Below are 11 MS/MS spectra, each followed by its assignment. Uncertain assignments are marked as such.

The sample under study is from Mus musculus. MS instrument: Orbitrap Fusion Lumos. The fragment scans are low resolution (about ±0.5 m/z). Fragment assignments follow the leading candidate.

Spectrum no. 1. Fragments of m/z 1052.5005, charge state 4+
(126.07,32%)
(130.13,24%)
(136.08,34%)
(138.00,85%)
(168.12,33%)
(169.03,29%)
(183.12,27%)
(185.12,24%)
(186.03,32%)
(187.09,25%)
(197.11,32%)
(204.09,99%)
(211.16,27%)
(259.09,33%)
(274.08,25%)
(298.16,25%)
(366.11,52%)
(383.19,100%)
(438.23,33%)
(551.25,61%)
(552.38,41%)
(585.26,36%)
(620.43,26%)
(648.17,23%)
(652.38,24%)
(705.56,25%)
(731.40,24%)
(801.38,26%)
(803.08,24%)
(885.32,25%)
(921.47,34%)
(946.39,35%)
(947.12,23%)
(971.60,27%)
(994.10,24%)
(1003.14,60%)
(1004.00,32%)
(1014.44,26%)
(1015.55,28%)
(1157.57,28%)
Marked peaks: no ion series assigned
Best candidate: none found

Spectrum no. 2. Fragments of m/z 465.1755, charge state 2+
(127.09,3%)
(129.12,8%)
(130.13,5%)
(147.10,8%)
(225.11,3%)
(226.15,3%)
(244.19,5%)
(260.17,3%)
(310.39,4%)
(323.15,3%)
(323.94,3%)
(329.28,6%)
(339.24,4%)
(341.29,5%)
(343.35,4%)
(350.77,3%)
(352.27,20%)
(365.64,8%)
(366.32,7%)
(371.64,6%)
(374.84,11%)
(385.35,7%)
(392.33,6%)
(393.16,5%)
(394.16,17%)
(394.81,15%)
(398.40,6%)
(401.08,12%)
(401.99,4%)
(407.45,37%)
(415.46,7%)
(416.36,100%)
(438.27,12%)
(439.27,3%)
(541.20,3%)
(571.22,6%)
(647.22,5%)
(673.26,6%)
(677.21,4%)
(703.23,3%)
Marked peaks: 129.12 is y1-H2O, 147.10 is y1, 226.15 is y2-H2O, 244.19 is y2, 365.64 is y7-H3PO4++, 416.36 is parent-H3PO4++, 673.26 is y6-H3PO4
Best candidate: TGC(cam)GET(ph)PK
Confidence: 0.90
Alternatives: T(ph)GC(cam)GETPK, 0.05
The peaks do not settle the modification site.
PTMs: carbamidomethylation on C3 and phosphorylation on T6 | Monoisotopic mass: 928.3361 Da | Bond coverage: 2 of 7 | Source protein: Sarcalumenin (Srl, Q7TQ48) | Location: 459-466 | Species: Mus musculus

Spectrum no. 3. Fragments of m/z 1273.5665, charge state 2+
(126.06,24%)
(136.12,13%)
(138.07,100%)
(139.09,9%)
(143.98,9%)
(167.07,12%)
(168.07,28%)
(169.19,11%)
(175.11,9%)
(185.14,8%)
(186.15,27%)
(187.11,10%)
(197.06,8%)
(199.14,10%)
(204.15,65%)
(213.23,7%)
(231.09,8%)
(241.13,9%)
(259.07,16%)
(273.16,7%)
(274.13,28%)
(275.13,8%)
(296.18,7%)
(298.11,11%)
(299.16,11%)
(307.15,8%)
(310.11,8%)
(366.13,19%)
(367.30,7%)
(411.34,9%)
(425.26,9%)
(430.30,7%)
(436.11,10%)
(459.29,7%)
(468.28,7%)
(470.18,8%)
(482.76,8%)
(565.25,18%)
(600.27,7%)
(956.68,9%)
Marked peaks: no ion series assigned
Best candidate: no peptide assigned

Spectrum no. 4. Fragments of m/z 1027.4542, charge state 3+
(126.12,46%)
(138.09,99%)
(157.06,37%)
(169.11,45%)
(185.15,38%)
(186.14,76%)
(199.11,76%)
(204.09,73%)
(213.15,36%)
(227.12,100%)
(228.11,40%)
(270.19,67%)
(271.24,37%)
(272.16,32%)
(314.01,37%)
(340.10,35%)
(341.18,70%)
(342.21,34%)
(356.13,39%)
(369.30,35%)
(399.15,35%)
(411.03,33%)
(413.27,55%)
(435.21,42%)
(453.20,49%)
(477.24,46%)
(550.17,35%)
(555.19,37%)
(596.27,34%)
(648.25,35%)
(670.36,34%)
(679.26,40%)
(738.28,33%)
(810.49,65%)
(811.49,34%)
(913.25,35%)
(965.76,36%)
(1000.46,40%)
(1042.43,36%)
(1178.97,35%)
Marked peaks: no ion series assigned
Best candidate: no peptide assigned

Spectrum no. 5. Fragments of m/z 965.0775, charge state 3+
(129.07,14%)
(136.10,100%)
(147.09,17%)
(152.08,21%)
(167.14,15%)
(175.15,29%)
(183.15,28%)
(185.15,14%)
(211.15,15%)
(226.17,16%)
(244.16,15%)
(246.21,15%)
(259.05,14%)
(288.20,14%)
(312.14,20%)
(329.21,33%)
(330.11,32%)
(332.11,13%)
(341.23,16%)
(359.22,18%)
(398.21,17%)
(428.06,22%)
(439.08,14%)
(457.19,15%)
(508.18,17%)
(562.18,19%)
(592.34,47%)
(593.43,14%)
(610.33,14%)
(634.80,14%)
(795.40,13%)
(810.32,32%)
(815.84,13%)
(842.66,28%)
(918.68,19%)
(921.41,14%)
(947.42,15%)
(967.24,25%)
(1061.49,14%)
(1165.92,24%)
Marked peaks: no ion series assigned
Best candidate: unidentified

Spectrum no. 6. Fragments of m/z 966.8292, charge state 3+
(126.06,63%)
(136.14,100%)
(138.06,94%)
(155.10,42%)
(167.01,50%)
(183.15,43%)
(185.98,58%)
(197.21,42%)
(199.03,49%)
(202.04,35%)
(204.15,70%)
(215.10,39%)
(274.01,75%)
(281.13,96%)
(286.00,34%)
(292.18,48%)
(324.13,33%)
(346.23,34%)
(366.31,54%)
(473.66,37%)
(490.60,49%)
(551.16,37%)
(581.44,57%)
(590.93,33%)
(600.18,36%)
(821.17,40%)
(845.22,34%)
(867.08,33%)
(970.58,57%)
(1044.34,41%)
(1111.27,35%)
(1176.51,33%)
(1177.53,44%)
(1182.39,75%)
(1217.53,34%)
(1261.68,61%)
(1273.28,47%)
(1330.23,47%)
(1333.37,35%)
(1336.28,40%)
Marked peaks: no ion series assigned
Best candidate: unknown

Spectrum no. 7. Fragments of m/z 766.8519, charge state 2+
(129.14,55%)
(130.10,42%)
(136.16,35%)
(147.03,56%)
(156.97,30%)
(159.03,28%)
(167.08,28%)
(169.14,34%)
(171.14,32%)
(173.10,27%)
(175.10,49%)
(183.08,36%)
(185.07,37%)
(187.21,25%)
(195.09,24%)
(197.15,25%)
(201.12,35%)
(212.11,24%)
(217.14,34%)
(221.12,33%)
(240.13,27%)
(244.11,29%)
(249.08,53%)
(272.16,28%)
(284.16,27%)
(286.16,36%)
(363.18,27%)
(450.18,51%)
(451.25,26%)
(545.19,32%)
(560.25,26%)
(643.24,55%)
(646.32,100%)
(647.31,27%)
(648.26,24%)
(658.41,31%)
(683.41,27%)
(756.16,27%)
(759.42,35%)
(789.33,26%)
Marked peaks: 129.14 is y1-H2O, 147.03 is y1, 221.12 is a2, 249.08 is b2, 363.18 is y3, 450.18 is y4, 560.25 is b5, 643.24 is b6-H2O or y12++, 646.32 is y6, 647.31 is y6 iso1, 756.16 is b7-H2O, 759.42 is y7, 789.33 is b8-H3PO4
Best candidate: (-nh3)-QHS(ph)SGTLLPVSSEK
Confidence: 0.65
Alternatives: (-nh3)-QHSS(ph)GTLLPVSSEK, 0.25; (-nh3)-QHSSGT(ph)LLPVSSEK, 0.10
The peaks do not settle the modification site.
Source protein: Exocyst complex component 1 (Exoc1, Q8R3S6) | Location: 563-576 | Species: Mus musculus

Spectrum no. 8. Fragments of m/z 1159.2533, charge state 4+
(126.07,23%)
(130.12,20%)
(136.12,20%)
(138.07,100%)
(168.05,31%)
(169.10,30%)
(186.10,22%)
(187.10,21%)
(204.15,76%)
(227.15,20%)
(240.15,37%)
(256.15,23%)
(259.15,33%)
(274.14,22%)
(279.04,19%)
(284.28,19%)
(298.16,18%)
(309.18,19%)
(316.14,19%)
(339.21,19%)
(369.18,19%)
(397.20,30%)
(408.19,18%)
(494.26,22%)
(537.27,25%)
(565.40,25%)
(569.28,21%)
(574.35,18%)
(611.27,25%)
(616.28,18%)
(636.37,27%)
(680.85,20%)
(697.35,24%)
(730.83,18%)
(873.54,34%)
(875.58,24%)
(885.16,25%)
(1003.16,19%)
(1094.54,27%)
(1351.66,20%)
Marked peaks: no ion series assigned
Best candidate: not identified

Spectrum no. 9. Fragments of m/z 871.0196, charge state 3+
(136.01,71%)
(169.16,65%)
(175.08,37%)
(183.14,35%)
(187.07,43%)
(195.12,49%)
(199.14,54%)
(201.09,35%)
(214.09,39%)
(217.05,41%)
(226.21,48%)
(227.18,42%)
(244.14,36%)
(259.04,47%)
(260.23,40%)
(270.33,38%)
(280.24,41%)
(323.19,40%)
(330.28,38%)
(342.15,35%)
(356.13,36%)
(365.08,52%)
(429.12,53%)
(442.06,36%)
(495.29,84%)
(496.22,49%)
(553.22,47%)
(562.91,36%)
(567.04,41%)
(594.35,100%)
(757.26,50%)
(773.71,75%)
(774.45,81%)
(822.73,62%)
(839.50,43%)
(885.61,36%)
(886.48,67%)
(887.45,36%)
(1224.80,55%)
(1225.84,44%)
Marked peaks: no ion series assigned
Best candidate: not identified

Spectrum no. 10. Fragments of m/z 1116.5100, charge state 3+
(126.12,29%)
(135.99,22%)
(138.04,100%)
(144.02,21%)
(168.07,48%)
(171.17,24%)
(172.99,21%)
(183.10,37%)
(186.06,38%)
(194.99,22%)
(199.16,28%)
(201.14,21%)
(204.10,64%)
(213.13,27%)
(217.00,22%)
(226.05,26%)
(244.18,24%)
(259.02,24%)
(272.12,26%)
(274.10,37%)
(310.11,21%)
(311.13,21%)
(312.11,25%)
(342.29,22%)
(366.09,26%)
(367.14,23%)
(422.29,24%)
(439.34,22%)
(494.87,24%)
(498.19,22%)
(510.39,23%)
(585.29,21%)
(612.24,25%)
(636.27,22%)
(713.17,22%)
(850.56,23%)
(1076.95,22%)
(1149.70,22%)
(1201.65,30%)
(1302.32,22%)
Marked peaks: no ion series assigned
Best candidate: unidentified

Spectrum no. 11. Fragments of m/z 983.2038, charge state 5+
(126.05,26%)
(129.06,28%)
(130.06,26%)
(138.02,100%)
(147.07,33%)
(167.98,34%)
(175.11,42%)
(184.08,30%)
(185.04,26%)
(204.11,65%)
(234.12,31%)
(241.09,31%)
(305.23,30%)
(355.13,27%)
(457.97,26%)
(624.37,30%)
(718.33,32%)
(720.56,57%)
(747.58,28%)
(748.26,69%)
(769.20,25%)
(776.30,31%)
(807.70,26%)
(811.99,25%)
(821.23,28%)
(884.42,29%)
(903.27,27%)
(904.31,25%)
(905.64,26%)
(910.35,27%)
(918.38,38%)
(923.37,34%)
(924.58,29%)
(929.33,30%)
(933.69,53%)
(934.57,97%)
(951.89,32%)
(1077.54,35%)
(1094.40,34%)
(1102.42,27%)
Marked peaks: no ion series assigned
Best candidate: no confident match